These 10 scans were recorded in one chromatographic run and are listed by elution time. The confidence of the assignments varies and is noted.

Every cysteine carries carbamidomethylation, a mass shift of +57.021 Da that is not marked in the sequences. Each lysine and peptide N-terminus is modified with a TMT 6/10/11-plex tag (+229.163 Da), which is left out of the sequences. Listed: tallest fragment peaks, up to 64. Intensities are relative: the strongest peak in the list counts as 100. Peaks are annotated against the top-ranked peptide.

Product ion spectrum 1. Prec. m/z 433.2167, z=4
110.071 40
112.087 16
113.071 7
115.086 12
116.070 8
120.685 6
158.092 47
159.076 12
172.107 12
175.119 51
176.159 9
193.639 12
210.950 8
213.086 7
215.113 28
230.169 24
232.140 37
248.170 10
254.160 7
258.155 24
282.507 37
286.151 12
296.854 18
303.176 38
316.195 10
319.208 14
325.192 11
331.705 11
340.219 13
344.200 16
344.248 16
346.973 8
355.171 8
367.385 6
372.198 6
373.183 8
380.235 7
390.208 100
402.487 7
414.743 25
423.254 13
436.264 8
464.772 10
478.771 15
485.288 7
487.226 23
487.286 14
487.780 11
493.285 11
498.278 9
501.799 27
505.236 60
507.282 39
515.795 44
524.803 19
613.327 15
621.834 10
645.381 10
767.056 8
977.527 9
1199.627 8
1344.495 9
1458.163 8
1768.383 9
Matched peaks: 175.119 = y1 +R; 232.140 = y2 +G; 303.176 = y3 +A; 390.208 = y4 +S; 505.236 = y5 +D; 193.639 = b1^2 +R; 340.219 = b3^2 +HR; 158.092 = y1-NH3; 215.113 = y2-NH3; 286.151 = y3-NH3; 372.198 = y4-H2O; 373.183 = y4-NH3; 487.226 = y5-H2O; 331.705 = b3-NH3^2; 380.235 = b4-NH3^2; 423.254 = b5-H3PO4^2; 487.286 = b7-H3PO4^2; 515.795 = b8-H3PO4^2; 621.834 = b10-H3PO4^2; 159.076 = SA internal; 213.086 = PD internal; 254.160 = RP internal; 110.071 = imm H; 112.087 = imm R-NH3; 230.169 = intact tag
Candidate: RHRPS(+79.97)AGGPDSAGR (confident)

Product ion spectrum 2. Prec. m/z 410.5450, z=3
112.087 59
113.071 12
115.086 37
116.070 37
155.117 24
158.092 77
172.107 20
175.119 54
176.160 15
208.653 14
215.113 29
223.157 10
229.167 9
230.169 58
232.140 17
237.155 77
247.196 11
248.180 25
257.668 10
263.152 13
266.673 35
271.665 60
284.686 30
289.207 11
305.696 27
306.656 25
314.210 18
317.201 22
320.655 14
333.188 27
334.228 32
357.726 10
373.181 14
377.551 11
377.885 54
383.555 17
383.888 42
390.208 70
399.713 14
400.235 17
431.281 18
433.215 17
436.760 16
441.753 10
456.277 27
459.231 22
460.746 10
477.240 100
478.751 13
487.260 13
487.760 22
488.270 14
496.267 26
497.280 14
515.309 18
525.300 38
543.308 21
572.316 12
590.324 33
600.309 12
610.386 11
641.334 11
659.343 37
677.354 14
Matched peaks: 175.119 = y1 +R; 232.140 = y2 +G; 333.188 = y3 +T; 390.208 = y4 +G; 477.240 = y5 +S; 590.324 = y6 +L; 317.201 = b1 +S; 237.155 = b2^2 +R; 320.655 = b3^2 +S(+79.97); 158.092 = y1-NH3; 215.113 = y2-NH3; 373.181 = y4-NH3; 459.231 = y5-H2O; 572.316 = y6-H2O; 659.343 = y7-H3PO4; 456.277 = b2-NH3; 271.665 = b3-H3PO4^2; 400.235 = b6-H3PO4^2; 289.207 = a1; 377.885 = p-H3PO4^3; 112.087 = imm R-NH3; 230.169 = intact tag
Candidate: SRS(+79.97)LSGTGR (confident)

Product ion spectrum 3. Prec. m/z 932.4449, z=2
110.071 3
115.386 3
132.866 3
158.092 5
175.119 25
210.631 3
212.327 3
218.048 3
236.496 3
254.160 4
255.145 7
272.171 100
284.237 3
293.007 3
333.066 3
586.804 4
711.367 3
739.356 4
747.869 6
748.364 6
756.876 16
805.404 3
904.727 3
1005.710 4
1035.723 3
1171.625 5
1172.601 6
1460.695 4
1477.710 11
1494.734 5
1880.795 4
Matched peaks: 175.119 = y1 +R; 272.171 = y2 +P; 1477.710 = b10; 739.356 = b10^2; 158.092 = y1-NH3; 254.160 = y2-H2O; 255.145 = y2-NH3; 1171.625 = b8-H3PO4; 1494.734 = b11-H3PO4; 747.869 = b11-H3PO4^2; 110.071 = imm H; 748.364 = b11-H3PO4^2+i
Candidate: SRS(+79.97)PNRFDAHDPR (likely) / S(+79.97)RSPNRFDAHDPR (unlikely)
Localization is not certain.

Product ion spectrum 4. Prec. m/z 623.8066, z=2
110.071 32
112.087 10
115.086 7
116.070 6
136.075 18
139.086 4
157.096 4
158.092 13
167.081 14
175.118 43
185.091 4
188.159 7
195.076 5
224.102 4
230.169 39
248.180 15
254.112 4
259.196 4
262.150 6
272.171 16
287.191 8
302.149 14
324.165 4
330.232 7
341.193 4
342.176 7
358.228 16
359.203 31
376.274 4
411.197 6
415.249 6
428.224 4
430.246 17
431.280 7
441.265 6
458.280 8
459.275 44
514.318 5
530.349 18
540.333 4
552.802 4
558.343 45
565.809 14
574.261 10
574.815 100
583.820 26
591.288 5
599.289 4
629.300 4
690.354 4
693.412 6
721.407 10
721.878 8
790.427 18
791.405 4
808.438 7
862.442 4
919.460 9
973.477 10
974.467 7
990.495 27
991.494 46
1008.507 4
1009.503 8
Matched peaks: 175.118 = y1 +R; 262.150 = y2 +S; 359.203 = y3 +P; 287.191 = b1 +G; 358.228 = b2 +A; 459.275 = b3 +T; 558.343 = b4 +V; 721.407 = b5 +Y; 158.092 = y1-NH3; 341.193 = y3-H2O; 342.176 = y3-NH3; 428.224 = y4-H3PO4; 591.288 = y5-H3PO4; 690.354 = y6-H3PO4; 791.405 = y7-H3PO4; 862.442 = y8-H3PO4; 441.265 = b3-H2O; 540.333 = b4-H2O; 790.427 = b6-H3PO4; 259.196 = a1; 330.232 = a2; 431.280 = a3; 530.349 = a4; 693.412 = a5; 574.815 = p-H3PO4^2; 157.096 = PS-CO internal; 167.081 = PS-H2O internal; 185.091 = PS internal; 112.087 = imm R-NH3; 136.075 = imm Y; 230.169 = intact tag
Candidate: GATVYS(+79.97)PSR (confident)

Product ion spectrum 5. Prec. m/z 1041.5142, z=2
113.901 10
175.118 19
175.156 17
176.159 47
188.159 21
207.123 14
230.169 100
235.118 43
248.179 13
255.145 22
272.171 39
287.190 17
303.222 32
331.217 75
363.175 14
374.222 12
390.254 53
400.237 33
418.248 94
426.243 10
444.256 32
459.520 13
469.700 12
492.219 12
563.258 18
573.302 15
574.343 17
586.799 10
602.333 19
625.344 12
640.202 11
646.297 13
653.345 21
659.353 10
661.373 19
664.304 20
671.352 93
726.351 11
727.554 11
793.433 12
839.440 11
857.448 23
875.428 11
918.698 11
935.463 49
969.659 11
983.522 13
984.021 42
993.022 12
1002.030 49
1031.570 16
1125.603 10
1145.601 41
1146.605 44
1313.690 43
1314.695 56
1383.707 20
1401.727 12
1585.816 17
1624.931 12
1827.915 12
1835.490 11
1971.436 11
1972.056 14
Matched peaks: 175.118 = y1 +R; 272.171 = y2 +P; 444.256 = y4 +AT; 573.302 = y5 +E; 935.463 = y8 +PHQ; 1145.601 = y10 +PL; 1313.690 = y12 +PA; 331.217 = b1 +T; 418.248 = b2 +S; 602.333 = b4 +PS; 255.145 = y2-NH3; 426.243 = y4-H2O; 400.237 = b2-H2O; 671.352 = b5-H3PO4; 839.440 = b7-H3PO4; 303.222 = a1; 390.254 = a2; 207.123 = PH-CO internal; 235.118 = PH internal; 363.175 = PHQ internal; 492.219 = PHQE internal; 563.258 = PHQEA internal; 664.304 = PHQEAT internal; 230.169 = intact tag; 1146.605 = y10+i; 1314.695 = y12+i
Candidate: TSPSS(+79.97)PAPLPHQEATPR (confident)

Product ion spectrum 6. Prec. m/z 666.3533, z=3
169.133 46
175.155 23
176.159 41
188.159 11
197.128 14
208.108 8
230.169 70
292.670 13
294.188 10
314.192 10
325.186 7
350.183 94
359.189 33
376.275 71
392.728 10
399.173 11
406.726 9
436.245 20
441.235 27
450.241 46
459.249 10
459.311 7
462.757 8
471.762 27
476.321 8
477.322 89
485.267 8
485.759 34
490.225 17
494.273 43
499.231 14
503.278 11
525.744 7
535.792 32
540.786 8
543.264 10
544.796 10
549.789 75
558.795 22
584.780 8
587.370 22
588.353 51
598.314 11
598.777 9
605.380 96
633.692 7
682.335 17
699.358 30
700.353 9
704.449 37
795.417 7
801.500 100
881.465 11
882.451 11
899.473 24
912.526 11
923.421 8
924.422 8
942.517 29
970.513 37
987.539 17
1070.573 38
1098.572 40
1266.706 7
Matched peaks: 376.275 = y1 +K; 477.322 = y2 +T; 605.380 = y3 +Q; 704.449 = y4 +V; 801.500 = y5 +P; 399.173 = b4^2; 499.231 = b6^2 +LS; 598.777 = b8^2 +AQ; 459.311 = y2-H2O; 587.370 = y3-H2O; 588.353 = y3-NH3; 294.188 = y3-H2O^2; 912.526 = y6-NH3; 292.670 = b3-H3PO4^2; 699.358 = b4-H3PO4; 350.183 = b4-H3PO4^2; 406.726 = b5-H3PO4^2; 899.473 = b6-H3PO4; 450.241 = b6-H3PO4^2; 490.225 = b6-H2O^2; 970.513 = b7-H3PO4; 485.759 = b7-H3PO4^2; 525.744 = b7-H2O^2; 1098.572 = b8-H3PO4; 549.789 = b8-H3PO4^2; 598.314 = b9-H3PO4^2; 633.692 = p-H3PO4^3; 169.133 = PV-CO internal; 197.128 = PV internal; 325.186 = QPV internal; 230.169 = intact tag
Candidate: S(+79.97)REDLSAQPVQTK (confident)

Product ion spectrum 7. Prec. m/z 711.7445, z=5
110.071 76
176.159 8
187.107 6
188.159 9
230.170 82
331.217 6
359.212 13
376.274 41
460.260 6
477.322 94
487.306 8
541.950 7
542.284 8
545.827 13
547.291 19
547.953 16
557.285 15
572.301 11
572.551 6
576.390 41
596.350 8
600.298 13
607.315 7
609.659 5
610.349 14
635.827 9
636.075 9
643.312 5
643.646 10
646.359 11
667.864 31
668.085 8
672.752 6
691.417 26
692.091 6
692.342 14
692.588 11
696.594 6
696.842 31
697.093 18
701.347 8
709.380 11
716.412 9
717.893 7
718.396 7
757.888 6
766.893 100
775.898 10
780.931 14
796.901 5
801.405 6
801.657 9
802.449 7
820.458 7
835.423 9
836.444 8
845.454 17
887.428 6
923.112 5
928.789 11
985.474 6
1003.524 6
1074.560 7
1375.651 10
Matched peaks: 376.274 = y1 +K; 477.322 = y2 +T; 576.390 = y3 +V; 691.417 = y4 +D; 820.458 = y5 +E; 359.212 = b1 +E; 460.260 = b2 +T; 547.291 = b3 +S; 646.359 = b4 +V; 545.827 = b6^2 +SK; 610.349 = b7^2 +E; 667.864 = b8^2 +D; 802.449 = y5-H2O; 1003.524 = y7-H3PO4; 1074.560 = y8-H3PO4; 716.412 = y9-H3PO4^2; 780.931 = y10-H3PO4^2; 845.454 = y11-H3PO4^2; 709.380 = b9-H3PO4^2; 766.893 = b10-H3PO4^2; 835.423 = b11-H3PO4^2; 331.217 = a1; 187.107 = SV internal; 487.306 = KE internal; 110.071 = imm H; 230.170 = intact tag
Candidate: ETSVSKEDT(+79.97)DHEEKAS(+79.97)NEDVTK (confident)

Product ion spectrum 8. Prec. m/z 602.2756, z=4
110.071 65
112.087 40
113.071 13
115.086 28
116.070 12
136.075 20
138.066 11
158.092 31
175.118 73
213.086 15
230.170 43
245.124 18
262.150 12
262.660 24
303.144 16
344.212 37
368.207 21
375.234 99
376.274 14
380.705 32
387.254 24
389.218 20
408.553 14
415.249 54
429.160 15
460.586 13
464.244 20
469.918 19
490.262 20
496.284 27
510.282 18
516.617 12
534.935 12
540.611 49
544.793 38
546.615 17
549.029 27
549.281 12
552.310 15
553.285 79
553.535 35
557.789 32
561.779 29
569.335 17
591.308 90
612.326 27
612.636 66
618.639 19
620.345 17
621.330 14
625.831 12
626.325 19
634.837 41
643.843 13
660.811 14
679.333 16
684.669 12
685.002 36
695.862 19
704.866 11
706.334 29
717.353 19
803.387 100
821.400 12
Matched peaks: 175.118 = y1 +R; 262.150 = y2 +S; 375.234 = y3 +L; 490.262 = y4 +D; 591.308 = y5 +T; 706.334 = y6 +D; 803.387 = y7 +P; 561.779 = y9^2 +YR; 344.212 = b1 +N; 415.249 = b2 +A; 552.310 = b3 +H; 158.092 = y1-NH3; 245.124 = y2-NH3; 660.811 = y11-H3PO4^2; 717.353 = y12-H3PO4^2; 621.330 = b4-H3PO4; 389.218 = b5-H3PO4^2; 510.282 = b7-H3PO4^2; 387.254 = a2; 213.086 = PD internal; 429.160 = PDTD internal; 110.071 = imm H; 112.087 = imm R-NH3; 136.075 = imm Y; 230.170 = intact tag
Candidate: NAHS(+79.97)RLES(+79.97)YRPDTDLSR (confident)

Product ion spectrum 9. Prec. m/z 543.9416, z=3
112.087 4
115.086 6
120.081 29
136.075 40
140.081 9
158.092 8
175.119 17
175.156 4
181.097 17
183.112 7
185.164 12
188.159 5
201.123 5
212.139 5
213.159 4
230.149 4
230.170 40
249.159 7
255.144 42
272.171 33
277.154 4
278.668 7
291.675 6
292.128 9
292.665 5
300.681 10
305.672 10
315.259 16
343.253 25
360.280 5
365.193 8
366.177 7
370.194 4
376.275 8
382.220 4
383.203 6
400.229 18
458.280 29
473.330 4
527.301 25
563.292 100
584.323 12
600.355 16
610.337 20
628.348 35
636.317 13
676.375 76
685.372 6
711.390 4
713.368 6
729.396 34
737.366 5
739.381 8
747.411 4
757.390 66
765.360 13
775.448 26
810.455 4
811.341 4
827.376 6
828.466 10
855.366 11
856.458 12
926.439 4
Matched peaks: 175.119 = y1 +R; 272.171 = y2 +P; 400.229 = y3 +Q; 563.292 = y4 +Y; 676.375 = y5 +I; 775.448 = y6 +V; 343.253 = b1 +I; 458.280 = b2 +D; 855.366 = b5 +S(+79.97)TE; 158.092 = y1-NH3; 255.144 = y2-NH3; 382.220 = y3-H2O; 383.203 = y3-NH3; 527.301 = b3-H3PO4; 628.348 = b4-H3PO4; 757.390 = b5-H3PO4; 856.458 = b6-H3PO4; 315.259 = a1; 827.376 = a5; 185.164 = VI-CO internal; 213.159 = VI internal; 249.159 = IY-CO internal; 277.154 = IY internal; 292.128 = YQ internal; 112.087 = imm R-NH3; 136.075 = imm Y; 230.170 = intact tag
Candidate: IDS(+79.97)TEVIYQPR (likely) / IDST(+79.97)EVIYQPR (unlikely)
Localization is not certain.

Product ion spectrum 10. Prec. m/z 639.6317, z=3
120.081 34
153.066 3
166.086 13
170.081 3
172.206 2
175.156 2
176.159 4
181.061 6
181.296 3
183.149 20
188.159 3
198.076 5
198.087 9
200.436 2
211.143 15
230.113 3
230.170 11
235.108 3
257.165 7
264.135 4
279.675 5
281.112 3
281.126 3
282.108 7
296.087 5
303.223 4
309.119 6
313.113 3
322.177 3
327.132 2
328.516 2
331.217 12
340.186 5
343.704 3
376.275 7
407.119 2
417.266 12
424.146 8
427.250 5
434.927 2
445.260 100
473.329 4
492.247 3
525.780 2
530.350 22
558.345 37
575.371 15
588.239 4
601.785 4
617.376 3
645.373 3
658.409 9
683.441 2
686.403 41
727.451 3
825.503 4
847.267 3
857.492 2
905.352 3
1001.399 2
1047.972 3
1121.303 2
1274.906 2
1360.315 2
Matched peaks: 166.086 = y1 +F; 281.112 = y2 +D; 331.217 = b1 +T; 445.260 = b2 +N; 558.345 = b3 +L; 686.403 = b4 +Q; 427.250 = b2-H2O; 303.223 = a1; 417.266 = a2; 530.350 = a3; 658.409 = a4; 183.149 = PL-CO internal; 211.143 = PL internal; 230.113 = TQ internal; 322.177 = PLE-H2O internal; 340.186 = PLE internal; 120.081 = imm F; 230.170 = intact tag
Candidate: TNLQPLES(+79.97)TQSQDF (unlikely) / TNLQPLESTQS(+79.97)QDF (unlikely) / TNLQPLEST(+79.97)QSQDF (unlikely)
Localization is not certain.

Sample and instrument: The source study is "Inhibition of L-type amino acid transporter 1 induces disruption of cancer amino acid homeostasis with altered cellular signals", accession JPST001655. The sample was obtained from Homo sapiens. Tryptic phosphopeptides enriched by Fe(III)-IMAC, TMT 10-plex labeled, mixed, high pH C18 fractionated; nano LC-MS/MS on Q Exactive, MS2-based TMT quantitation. Recorded for this sample: material: biliary tract cancer cells; strain: KKU-055; time: 30 min; extract: Fe(III)-IMAC phosphopeptide enrichment. Protein cleavage by trypsin. Run on Q Exactive.